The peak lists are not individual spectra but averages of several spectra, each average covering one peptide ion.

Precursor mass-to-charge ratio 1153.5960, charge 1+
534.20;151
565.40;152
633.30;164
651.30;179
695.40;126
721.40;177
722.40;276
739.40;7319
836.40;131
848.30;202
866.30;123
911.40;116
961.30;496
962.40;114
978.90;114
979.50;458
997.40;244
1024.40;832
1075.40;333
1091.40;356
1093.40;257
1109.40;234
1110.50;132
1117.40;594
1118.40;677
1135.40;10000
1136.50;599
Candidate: ELGDHVTNLR
Confidence: 0.99
Mods: none
Formula: C48H80N16O17
Share of listed intensity explained: 75%
Bonds covered: 2 of 9
From protein: Ferritin heavy chain (Fth1, P19132)
Protein positions: 148-157
Protein's organism: Rattus norvegicus
Residues the ladder does not order: L2-D4, H5-R10
Marked peaks: prec-H2O 1135.40 | y6 739.40 | y9 1024.40 | b8-H2O 848.30

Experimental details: The sample was sourced from Rattus norvegicus. Fragmentation | CID. Fragment m/z values are accurate only to about 0.5.